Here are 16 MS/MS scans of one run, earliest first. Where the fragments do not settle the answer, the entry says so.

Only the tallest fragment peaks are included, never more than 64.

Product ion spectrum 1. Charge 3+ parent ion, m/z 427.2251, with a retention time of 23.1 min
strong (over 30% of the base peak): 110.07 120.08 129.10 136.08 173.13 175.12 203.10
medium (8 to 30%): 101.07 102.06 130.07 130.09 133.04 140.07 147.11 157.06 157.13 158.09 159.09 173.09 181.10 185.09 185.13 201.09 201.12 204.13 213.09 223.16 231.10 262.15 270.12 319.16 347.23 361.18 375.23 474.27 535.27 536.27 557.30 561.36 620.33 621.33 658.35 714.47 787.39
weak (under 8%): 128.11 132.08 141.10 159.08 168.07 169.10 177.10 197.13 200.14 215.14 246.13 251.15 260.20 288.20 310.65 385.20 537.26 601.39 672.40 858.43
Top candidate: none found

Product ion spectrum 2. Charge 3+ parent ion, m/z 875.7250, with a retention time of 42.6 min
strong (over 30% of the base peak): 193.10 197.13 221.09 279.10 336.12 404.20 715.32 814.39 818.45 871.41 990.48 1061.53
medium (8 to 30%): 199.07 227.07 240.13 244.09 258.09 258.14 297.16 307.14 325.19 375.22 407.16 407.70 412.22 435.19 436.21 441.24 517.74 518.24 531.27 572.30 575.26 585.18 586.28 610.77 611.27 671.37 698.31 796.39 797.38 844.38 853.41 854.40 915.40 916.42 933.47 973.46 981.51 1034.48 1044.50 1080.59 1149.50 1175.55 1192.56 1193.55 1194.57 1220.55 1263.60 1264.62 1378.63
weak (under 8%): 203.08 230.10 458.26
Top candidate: unknown

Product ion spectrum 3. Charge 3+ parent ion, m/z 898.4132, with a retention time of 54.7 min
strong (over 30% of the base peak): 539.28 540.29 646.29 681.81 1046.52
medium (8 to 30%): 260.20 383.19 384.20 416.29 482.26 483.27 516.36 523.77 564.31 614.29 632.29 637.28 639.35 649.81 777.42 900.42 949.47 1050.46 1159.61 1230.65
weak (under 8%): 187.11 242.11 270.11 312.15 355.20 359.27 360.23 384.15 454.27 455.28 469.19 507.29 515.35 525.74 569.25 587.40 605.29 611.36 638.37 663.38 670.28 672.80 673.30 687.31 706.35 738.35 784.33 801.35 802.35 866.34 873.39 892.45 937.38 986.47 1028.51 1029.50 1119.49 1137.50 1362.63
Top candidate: PTQRDSSTMSHTVAGGGSGDHSHQVR as its M+1 isotope
Probability: 25%
Could also be: PTQRDSSTMSHTVAGGGSGDHSHQ[+0.9840]VR (prob. 25%)
Deamidation and a 13C precursor both add about 1 Da.
Peak identities (best match): 483.27 -> b4 | 873.39 -> b8 | 1119.49 -> y11-NH3 | 1137.50 -> b23-NH3^2

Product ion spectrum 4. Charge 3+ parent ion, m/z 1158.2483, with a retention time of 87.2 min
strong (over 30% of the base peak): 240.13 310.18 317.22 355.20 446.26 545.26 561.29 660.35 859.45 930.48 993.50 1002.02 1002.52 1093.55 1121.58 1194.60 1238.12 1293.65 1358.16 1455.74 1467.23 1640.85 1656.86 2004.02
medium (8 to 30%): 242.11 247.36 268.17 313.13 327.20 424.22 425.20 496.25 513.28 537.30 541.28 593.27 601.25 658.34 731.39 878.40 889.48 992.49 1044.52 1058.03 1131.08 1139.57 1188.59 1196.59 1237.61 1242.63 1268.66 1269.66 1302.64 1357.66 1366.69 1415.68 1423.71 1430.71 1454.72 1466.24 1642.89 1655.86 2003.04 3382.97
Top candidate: WSGPLSLQEVDEQPQHPLHVTYAGAAVDELGK as its M+1 isotope
Probability: 85%
Could also be: none found
Modifications: none; Explained intensity: 57%; From protein: Phosphatidylethanolamine-binding protein 1 (PEBP1, P30086)
Peak identities: 317.22 -> y3 | 446.26 -> y4 | 561.29 -> y5 | 660.35 -> y6 | 731.39 -> y7 | 859.45 -> y9 | 930.48 -> y10 | 1093.55 -> y11 | 1194.60 -> y12 | 1293.65 -> y13 | 1430.71 -> y14 | 1640.85 -> y16 | 889.48 -> y17^2 | 2003.04 -> y19 | 1002.02 -> y19^2 | 1237.61 -> y23^2 | 1466.24 -> y27^2 | 541.28 -> b5 | 1139.57 -> b20^2 | 993.50 -> y19-NH3^2 | 1121.58 -> y21-H2O^2 | 1357.66 -> y25-NH3^2 | 313.13 -> b3-H2O | 513.28 -> a5 | 242.11 -> internal SGP | 268.17 -> internal GPL | 355.20 -> internal SGPL | 1002.52 -> y19^2 isotope | 1358.16 -> y25-NH3^2 isotope

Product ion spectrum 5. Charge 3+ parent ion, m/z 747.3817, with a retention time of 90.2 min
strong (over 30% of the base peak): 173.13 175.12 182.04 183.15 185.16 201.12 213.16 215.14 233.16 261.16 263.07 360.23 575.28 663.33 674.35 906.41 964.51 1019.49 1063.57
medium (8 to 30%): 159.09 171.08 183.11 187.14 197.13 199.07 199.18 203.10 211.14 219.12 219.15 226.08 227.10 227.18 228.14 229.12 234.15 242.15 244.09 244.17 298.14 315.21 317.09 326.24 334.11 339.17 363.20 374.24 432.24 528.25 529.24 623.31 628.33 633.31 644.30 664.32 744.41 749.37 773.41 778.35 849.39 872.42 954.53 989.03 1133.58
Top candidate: not identified

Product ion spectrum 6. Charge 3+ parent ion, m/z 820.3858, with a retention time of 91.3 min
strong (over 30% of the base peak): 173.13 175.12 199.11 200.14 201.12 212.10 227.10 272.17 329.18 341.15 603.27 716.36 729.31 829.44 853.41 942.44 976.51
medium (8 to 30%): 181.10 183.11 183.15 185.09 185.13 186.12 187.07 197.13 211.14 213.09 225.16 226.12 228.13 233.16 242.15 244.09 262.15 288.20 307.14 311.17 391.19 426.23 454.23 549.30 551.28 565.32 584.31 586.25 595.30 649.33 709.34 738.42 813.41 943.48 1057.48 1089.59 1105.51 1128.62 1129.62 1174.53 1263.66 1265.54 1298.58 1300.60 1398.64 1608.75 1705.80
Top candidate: [+57.0215]-LATMEDTVEYC[+57.0215]LFLIPDESR
Probability: 20%
Could also be: LATM[+57.0215]EDTVEYC[+57.0215]LFLIPDESR (prob. 10%)
Too few site-determining ions to place the modification firmly.
Peak identities (best match): 175.12 -> y1 | 262.15 -> y2 | 391.19 -> y3 | 716.36 -> y6 | 829.44 -> y7 | 976.51 -> y8 | 1089.59 -> y9 | 242.15 -> b2 | 603.27 -> b5 | 586.25 -> y5-NH3

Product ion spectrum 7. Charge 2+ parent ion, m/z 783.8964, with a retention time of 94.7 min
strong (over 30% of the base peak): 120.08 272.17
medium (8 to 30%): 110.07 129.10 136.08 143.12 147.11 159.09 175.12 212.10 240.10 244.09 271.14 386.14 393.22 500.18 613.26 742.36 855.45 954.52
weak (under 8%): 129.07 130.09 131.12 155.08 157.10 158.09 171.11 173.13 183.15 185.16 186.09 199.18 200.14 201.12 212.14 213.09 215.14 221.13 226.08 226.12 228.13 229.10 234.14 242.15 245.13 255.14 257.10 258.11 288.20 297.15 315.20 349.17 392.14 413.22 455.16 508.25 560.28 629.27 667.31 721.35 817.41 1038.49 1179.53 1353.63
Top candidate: C[+39.9949]LENLVIIC[+57.0215]GHQK
Probability: 75%
Could also be: none found
Peak identities: 147.11 -> y1 | 629.27 -> y5 | 742.36 -> y6 | 855.45 -> y7 | 954.52 -> y8 | 257.10 -> b2 | 386.14 -> b3 | 500.18 -> b4 | 613.26 -> b5 | 129.10 -> y1-H2O | 130.09 -> y1-NH3 | 229.10 -> a2 | 110.07 -> imm. H

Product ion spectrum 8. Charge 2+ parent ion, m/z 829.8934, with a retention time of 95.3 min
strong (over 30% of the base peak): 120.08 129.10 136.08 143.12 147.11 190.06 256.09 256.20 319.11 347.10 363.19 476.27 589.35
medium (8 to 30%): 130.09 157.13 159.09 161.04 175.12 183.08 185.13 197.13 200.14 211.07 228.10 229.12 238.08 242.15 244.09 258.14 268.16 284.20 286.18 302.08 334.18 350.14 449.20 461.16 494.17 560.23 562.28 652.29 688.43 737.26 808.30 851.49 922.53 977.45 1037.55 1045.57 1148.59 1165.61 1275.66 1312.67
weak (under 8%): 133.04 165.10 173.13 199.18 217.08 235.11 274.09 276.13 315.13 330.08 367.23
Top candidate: [+57.0215]-C[+57.0215]EFQDAYVLLSEK
Probability: 65%
Could also be: C[+57.0215]E[+57.0215]FQDAYVLLSEK (prob. 25%)
Too few site-determining ions to place the modification firmly.
From protein: 60 kDa heat shock protein, mitochondrial (HSPD1, P10809)
Peak identities (best match): 147.11 -> y1 | 363.19 -> y3 | 476.27 -> y4 | 589.35 -> y5 | 688.43 -> y6 | 851.49 -> y7 | 922.53 -> y8 | 1037.55 -> y9 | 1165.61 -> y10 | 1312.67 -> y11 | 347.10 -> b2 | 494.17 -> b3 | 737.26 -> b5 | 808.30 -> b6 | 129.10 -> y1-H2O | 130.09 -> y1-NH3 | 258.14 -> y2-H2O | 1148.59 -> y10-NH3 | 190.06 -> a1 | 319.11 -> a2 | 217.08 -> internal SE | 235.11 -> internal AY | 244.09 -> internal QD | 276.13 -> internal FQ | 315.13 -> internal QDA | 334.18 -> internal AYV | 350.14 -> internal DAY | 449.20 -> internal DAYV | 120.08 -> imm. F | 133.04 -> imm. C(cam) | 136.08 -> imm. Y

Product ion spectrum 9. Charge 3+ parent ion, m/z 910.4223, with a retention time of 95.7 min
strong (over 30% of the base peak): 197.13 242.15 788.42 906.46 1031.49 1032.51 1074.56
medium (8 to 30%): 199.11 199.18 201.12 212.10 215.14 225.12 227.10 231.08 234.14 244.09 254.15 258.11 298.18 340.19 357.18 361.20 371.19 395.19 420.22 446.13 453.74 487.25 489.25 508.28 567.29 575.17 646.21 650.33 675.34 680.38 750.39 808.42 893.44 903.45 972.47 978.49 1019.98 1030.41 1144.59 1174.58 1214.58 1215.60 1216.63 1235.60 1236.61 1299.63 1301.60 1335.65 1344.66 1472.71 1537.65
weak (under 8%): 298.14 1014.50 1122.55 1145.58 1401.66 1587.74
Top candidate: LQEGGSVTM[+15.9949]TC[+57.0215]SSEGLPAPEIFWSK as its M+2 isotope
Probability: 90%
Could also be: none found
Modifications: oxidation on M9 and carbamidomethylation on C11; Explained intensity: 35%; From protein: Vascular cell adhesion protein 1 (VCAM1, P19320)
Peak identities: 234.14 -> y2 | 420.22 -> y3 | 567.29 -> y4 | 680.38 -> y5 | 906.46 -> y7 | 453.74 -> y7^2 | 489.25 -> y8^2 | 1074.56 -> y9 | 242.15 -> b2 | 371.19 -> b3 | 1019.98 -> y18-H2O^2 | 225.12 -> b2-NH3 | 244.09 -> internal EGG | 340.19 -> internal PEI | 395.19 -> internal PAPE | 487.25 -> internal PEIF | 508.28 -> internal PAPEI

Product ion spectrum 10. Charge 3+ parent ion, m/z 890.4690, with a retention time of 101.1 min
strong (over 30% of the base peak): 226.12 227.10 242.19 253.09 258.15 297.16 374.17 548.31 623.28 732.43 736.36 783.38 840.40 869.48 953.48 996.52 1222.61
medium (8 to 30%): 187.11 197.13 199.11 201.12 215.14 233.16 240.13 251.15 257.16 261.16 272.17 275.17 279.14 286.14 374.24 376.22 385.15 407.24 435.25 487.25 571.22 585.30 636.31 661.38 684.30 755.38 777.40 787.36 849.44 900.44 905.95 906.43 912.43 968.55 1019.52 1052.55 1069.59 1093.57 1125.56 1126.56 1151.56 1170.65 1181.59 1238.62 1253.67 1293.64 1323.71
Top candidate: LQNIIDNQKYSVADIERINHER as its M+1 isotope
Probability: 55%
Could also be: LLAGHVSVEYWTREGLAWQRAAR (prob. 10%)
The fragments do not clearly separate these candidates.
Peak identities (best match): 953.48 -> y7 | 1181.59 -> y9 | 849.44 -> b15-H2O^2 | 1238.62 -> b21-H2O^2

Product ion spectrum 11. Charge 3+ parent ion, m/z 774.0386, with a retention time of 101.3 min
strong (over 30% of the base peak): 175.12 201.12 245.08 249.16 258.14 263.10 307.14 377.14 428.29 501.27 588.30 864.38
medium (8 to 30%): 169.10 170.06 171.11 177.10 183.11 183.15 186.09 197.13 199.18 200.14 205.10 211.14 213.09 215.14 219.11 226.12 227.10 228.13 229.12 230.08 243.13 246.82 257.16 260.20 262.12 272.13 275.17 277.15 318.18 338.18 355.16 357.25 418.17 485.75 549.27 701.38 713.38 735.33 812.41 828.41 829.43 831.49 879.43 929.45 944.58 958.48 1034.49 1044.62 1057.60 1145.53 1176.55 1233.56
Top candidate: GGFDWSLHFQWEQLSPEQK as its M+1 isotope
Probability: 85%
Could also be: GGFDWSLHFQ[+0.9840]WEQLSPEQK (prob. 5%)
Deamidation and a 13C precursor both add about 1 Da.
Modifications: none; Explained intensity: 28%; From protein: Polypeptide N-acetylgalactosaminyltransferase 14 (GALNT14, Q96FL9)
Peak identities (best match): 275.17 -> y2 | 501.27 -> y4 | 588.30 -> y5 | 701.38 -> y6 | 958.48 -> y8 | 262.12 -> b3 | 377.14 -> b4 | 257.16 -> y2-H2O | 258.14 -> y2-NH3 | 812.41 -> y7-NH3 | 338.18 -> internal SLH | 355.16 -> internal PEQ

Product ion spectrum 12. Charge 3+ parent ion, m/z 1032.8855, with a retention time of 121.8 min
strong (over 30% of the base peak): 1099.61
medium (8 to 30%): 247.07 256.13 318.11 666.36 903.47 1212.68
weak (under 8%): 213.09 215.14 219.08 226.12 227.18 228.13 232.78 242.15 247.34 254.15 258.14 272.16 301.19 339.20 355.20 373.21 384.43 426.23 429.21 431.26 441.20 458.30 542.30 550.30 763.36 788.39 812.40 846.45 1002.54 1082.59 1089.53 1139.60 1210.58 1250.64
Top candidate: EM[+15.9949]KQLQVLLLENNPLQSPPAQIC[+57.0215]TKGK as its M+3 isotope
Probability: 15%
Could also be: EM[+15.9949]KQLQVLLLEN[+0.9840]NPLQSPPAQIC[+57.0215]TKGK as its M+2 isotope (prob. 10%); EM[+15.9949]KQLQVLLLENN[+0.9840]PLQSPPAQIC[+57.0215]TKGK as its M+2 isotope (prob. 5%); EM[+15.9949]KQLQ[+0.9840]VLLLENNPLQSPPAQIC[+57.0215]TKGK as its M+2 isotope (prob. 5%)
Deamidation and a 13C precursor both add about 1 Da.
Peak identities (best match): 1002.54 -> y9 | 550.30 -> y10^2 | 1099.61 -> b9 | 1212.68 -> b10 | 213.09 -> b2-CH4SO | 1082.59 -> b9-NH3 | 227.18 -> internal LL | 228.13 -> internal QV | 242.15 -> internal QL | 339.20 -> internal PLQ

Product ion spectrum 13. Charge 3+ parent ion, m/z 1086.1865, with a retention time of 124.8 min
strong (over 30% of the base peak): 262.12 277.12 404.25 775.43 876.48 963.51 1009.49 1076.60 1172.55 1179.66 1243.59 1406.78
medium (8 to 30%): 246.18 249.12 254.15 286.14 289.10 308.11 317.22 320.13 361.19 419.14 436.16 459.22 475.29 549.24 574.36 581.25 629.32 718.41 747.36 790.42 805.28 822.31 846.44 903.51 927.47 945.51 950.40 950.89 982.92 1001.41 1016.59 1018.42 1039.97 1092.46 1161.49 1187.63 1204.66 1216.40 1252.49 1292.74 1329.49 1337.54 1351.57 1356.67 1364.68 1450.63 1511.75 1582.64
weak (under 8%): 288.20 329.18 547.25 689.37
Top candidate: C[+39.9949]TASEETDHSDLLGTLHNLYLITFNPVGR
Probability: 35%
Could also be: none found
Peak identities: 689.37 -> y6 | 790.42 -> y7 | 903.51 -> y8 | 1016.59 -> y9 | 1179.66 -> y10 | 1292.74 -> y11 | 1406.78 -> y12 | 1216.40 -> b11 | 1329.49 -> b12 | 982.92 -> b18^2 | 1582.64 -> b15-H2O

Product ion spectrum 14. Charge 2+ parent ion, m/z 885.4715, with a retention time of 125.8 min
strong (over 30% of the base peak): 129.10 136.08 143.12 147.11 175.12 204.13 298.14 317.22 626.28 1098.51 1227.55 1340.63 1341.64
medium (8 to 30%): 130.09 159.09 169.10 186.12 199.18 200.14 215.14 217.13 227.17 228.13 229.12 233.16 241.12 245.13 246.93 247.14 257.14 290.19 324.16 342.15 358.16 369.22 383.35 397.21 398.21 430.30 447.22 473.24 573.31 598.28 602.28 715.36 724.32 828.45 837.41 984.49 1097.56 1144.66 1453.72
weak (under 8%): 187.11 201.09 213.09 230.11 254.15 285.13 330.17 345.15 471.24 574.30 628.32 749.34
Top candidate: C[+39.9949]VVFHPFLDEILIGK
Probability: 70%
Could also be: none found
Peak identities: 147.11 -> y1 | 204.13 -> y2 | 317.22 -> y3 | 430.30 -> y4 | 1144.66 -> y10 | 342.15 -> b3 | 626.28 -> b5 | 1098.51 -> b9 | 1227.55 -> b10 | 1340.63 -> b11 | 1453.72 -> b12 | 129.10 -> y1-H2O | 130.09 -> y1-NH3 | 186.12 -> y2-H2O | 187.11 -> y2-NH3 | 598.28 -> a5 | 358.16 -> internal LDE | 471.24 -> internal LDEI | 473.24 -> internal PFLD | 602.28 -> internal PFLDE | 715.36 -> internal PFLDEI | 1341.64 -> b11 isotope

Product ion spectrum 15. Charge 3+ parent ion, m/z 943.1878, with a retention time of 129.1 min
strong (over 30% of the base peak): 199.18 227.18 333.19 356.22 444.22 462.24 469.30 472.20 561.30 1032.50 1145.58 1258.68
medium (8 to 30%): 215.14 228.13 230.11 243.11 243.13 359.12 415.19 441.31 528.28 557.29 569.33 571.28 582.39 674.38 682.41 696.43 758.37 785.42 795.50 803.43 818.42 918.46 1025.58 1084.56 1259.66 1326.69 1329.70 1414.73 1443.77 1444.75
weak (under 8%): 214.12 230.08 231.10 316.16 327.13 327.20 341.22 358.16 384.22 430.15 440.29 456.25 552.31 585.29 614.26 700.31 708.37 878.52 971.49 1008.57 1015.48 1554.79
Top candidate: LIDDQDISISLLSLRILSFHNNTSL
Probability: 40%
Could also be: none found
Peak identities: 1032.50 -> y9 | 1145.58 -> y10 | 227.18 -> b2 | 585.29 -> b5 | 700.31 -> b6 | 1326.69 -> b12 | 1015.48 -> y9-NH3 | 199.18 -> a2 | 557.29 -> a5 | 359.12 -> internal DDQ | 472.20 -> internal IDDQ

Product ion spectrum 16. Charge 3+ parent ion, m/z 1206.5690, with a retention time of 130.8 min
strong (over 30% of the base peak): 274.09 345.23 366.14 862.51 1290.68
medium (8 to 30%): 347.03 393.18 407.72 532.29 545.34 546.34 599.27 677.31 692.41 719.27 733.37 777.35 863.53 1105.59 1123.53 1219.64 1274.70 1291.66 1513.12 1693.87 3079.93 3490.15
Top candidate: EAGYTIEWFEVISQSYSSTM[+15.9949]ANNEGLFSLVAR as its M+2 isotope
Probability: 50%
Could also be: EAGYTIEWFEVISQ[+0.9840]SYSSTM[+15.9949]ANNEGLFSLVAR as its M+1 isotope (prob. 5%)
Deamidation and a 13C precursor both add about 1 Da.
Peak identities (best match): 345.23 -> y3 | 545.34 -> y5 | 692.41 -> y6 | 862.51 -> y8 | 1105.59 -> y10 | 1219.64 -> y11 | 1290.68 -> y12 | 393.18 -> internal AGYT | 546.34 -> y5 isotope

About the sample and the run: The biological material was derived from Homo sapiens. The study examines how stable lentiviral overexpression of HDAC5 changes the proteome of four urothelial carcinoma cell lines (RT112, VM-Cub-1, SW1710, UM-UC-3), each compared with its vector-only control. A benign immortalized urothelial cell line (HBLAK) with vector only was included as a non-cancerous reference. Experimental condition: strain: SW1710; material: cultured cells; genotype: HDAC5 overexpression (lentiviral); health: urothelial carcinoma; medium: DMEM GlutaMAX with 10% fetal calf serum. Digestion: trypsin. Instrument: Q Exactive; fragmentation: HCD.